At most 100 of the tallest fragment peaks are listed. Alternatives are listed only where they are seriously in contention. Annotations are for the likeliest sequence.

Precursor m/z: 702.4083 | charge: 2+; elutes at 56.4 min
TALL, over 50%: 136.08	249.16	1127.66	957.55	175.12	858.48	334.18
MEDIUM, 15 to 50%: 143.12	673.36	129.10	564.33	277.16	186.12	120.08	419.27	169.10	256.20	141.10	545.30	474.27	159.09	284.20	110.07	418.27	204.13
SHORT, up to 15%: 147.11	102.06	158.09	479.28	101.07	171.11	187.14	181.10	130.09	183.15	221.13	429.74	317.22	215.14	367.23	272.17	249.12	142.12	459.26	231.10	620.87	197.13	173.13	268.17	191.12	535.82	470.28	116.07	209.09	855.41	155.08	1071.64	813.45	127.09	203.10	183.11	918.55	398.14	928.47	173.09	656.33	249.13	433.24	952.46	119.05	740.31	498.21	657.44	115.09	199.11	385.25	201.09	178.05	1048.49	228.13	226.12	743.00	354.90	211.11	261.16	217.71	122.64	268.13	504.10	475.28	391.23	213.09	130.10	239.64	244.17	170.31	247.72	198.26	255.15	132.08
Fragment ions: y1 = 175.12; y4 = 474.27; y5 = 545.30; y6 = 673.36; y7 = 858.48; y7^2+ = 429.74; y8 = 957.55; y8^2+ = 479.28; y9^2+ = 535.82; y10 = 1127.66; y10^2+ = 564.33; y11^2+ = 620.87; b2 = 277.16; b3 = 334.18; y1-17 = 158.09; y6-17 = 656.33; y8-18^2+ = 470.28; a2 = 249.16; internal-IG-28 = 143.12; internal-IG = 171.11; internal-IGI = 284.20; imm(Q) = 101.07; imm(E) = 102.06; imm(Y) = 136.08
Call: YIGIVK[Carbamidomethyl]QAGLER
Est. probability: 90%
Other candidates: -
PTMs: carbamidomethylation on K6
Chemical formula: C63H106N18O18
Monoisotopic mass: 1402.7932 Da
Bonds covered: 9 of 11
Neutral mass: 1402.802 Da
Order not fixed by the main ion series: G9-E11

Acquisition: Species listed for the study: Escherichia coli and Homo sapiens. UV crosslinking of cells, OOPS interface enrichment of RNA-protein complexes, RNase release of proteins, tryptic digestion; nanoLC C18 50 cm, data-dependent top-20 HCD on Q Exactive (HEK293) or Orbitrap Lumos. Sample conditions: strain: HEK-293; material: cells; method: Q Exactive, data-dependent HCD, unlabeled. Protease used: trypsin. Fragmentation mode: HCD.